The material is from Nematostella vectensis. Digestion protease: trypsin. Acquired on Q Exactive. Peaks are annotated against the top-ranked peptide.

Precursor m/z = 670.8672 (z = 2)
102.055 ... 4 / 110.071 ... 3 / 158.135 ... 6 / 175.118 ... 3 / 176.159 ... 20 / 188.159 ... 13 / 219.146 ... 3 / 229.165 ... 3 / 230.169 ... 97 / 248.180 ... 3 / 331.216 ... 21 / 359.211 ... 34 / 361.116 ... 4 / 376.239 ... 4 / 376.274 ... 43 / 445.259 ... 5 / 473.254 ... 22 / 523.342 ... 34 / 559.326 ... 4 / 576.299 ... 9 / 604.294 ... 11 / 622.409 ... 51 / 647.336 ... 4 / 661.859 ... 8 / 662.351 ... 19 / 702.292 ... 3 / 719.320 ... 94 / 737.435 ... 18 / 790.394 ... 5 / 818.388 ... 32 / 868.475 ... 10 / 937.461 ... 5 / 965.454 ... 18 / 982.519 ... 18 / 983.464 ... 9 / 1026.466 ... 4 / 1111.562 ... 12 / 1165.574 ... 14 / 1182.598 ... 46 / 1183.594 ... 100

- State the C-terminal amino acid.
  Lysine, i.e. K.

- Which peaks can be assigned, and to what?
  cleaved tag at 230.169, b4 at 719.320, y3 at 622.409, y1 at 376.274, y2 at 523.342, b1 at 359.211, b5 at 818.388, b2 at 473.254, a1 at 331.216, precursor-NH3 2+ at 662.351, b6 at 965.454, y6 at 982.519, y4 at 737.435, b3 at 604.294, y5 at 868.475, a3 at 576.299, precursor-H2O 2+ at 661.859, a5 at 790.394, a2 at 445.259, a6 at 937.461, internal-NMD at 361.116, immonium E at 102.055, b4-NH3 at 702.292

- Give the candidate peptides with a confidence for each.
  1. (tmt)-ENMDVFK(tmt) (firm)

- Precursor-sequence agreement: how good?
  -1.0 ppm, based on a calculated m/z of 670.8679.

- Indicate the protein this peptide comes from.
  Catenin alpha (NEMVEDRAFT_v1g82641, A7RIF5), residues 468 to 474.

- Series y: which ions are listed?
  y1, y2, y3, y4, y5 and y6.